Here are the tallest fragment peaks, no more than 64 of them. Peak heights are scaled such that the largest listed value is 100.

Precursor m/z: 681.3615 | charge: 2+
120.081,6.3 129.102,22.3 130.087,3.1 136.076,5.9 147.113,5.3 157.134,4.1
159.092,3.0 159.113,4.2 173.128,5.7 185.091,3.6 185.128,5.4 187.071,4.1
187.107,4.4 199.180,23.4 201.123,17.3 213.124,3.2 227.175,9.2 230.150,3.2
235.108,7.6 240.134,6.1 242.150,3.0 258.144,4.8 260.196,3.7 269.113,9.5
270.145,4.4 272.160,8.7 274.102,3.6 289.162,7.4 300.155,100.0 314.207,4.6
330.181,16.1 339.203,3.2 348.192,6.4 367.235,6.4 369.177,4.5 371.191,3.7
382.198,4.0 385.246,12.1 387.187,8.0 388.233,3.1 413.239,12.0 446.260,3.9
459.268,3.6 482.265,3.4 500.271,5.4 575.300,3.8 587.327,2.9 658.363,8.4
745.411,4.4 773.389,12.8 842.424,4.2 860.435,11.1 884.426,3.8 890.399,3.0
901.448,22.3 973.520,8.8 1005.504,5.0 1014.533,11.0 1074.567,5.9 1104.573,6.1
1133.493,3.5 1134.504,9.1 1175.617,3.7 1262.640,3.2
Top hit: FSIIQN(deam)AQAVGGR (confident, 99%)
Chemical formula: C59H96N18O19; Theoretical neutral mass: 1360.7099 Da; Precursor error: -1.1 ppm; Explained intensity: 22%; Cleavages seen: 9 of 12; Species: Psylliodes chrysocephalus; Measured neutral mass: 1360.708 Da; Stretches of unproven order: F1-S2, G11-R13
Labelled peaks: 901.448 is y9, 330.181 is b3-H2O, 773.389 is y8, 1014.533 is y10, 658.363 is y7, 235.108 is b2, 289.162 is y3, 348.192 is b3, 120.081 is Imm-F, 314.207 is int SII, 884.426 is y9-NH3, 459.268 is y5, 388.233 is y4, 587.327 is y6

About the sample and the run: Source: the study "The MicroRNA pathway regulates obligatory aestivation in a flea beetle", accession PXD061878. The sample under study is from Psylliodes chrysocephalus. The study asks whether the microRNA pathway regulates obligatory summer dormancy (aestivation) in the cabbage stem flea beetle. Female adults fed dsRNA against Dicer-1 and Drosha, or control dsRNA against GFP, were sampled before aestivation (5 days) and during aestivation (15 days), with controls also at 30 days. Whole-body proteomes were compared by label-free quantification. Sample conditions: material: whole body, adult females (pool of 4). Protein digestion was performed with trypsin. Instrument = Q Exactive; fragmentation = HCD.